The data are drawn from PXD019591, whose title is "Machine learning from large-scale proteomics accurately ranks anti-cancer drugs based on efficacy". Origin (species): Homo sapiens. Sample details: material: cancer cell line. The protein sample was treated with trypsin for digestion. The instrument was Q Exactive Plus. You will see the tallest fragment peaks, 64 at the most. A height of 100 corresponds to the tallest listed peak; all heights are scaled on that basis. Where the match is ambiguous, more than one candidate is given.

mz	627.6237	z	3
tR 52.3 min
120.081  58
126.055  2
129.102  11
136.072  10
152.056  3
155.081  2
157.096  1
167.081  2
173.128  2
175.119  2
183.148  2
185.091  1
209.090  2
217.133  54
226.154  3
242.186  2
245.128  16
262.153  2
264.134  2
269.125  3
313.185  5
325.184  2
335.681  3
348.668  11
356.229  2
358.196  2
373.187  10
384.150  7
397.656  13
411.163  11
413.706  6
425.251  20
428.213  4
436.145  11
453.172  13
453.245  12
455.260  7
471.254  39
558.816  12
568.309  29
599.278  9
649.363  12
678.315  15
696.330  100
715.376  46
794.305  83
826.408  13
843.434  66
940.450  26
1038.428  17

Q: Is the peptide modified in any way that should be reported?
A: Yes, modified as follows: phosphorylation on S14.

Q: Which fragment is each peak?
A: 411.163 [y3 +S(ph)PK] | 794.305 [y7] | 397.656 [y7++] | 1038.428 [y9 +PF] | 242.186 [b2 +KL] | 356.229 [b3 +N] | 471.254 [b4 +D] | 568.309 [b5 +P] | 715.376 [b6 +F] | 358.196 [b6++] | 843.434 [b7 +Q] | 129.102 [y1-H2O] | 226.154 [y2-H2O] | 313.185 [y3-H3PO4] | 157.096 [y3-H3PO4++] | 428.213 [y4-H3PO4] | 599.278 [y6-H3PO4] | 696.330 [y7-H3PO4] | 348.668 [y7-H3PO4++] | 940.450 [y9-H3PO4] | 453.245 [b4-H2O] | 826.408 [b7-NH3] | 413.706 [b7-NH3++] | 155.081 [int PG] | 217.133 [int PF-CO] | 245.128 [int PF] | 269.125 [int PGN] | 373.187 [int PFQ] | 384.150 [int PGND] | 120.081 [F immonium]

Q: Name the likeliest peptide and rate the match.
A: KLNDPFQPFPGNDS(ph)PK
Chance of being right: 99%

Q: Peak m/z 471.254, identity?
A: m/z 471.254: b4, the first 4 residues (KLND), charge 1+.